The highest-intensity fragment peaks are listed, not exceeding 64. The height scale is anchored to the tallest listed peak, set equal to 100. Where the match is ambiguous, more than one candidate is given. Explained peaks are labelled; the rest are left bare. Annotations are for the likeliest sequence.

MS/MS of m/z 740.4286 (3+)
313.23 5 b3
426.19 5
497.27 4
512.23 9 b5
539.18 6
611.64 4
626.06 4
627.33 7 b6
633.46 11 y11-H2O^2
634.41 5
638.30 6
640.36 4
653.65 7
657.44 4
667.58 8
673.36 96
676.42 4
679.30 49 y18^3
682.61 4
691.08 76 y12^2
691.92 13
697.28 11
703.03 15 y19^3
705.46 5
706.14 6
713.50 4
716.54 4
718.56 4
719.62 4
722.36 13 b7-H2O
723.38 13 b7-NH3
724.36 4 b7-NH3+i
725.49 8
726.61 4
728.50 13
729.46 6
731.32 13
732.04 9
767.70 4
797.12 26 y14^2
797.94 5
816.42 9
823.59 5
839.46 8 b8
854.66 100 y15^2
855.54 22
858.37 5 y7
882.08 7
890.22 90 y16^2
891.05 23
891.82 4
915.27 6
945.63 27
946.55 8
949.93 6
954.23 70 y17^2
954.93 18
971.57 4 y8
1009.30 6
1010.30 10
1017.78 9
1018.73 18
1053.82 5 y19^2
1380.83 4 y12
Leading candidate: LAQQADLVPQLAINIEQVKK, 0.90
Explained intensity: 53% | Precursor neutral mass: 2218.264 Da

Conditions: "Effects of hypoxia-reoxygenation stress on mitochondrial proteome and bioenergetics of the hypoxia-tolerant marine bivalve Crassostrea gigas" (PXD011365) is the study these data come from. Origin (species): Magallana gigas. Sample conditions: material: gill mitochondria; extract: phosphoprotein-enriched mitochondrial proteins. The protease used was trypsin. Fragmentation used: CID. Fragment tolerance: 0.5 m/z.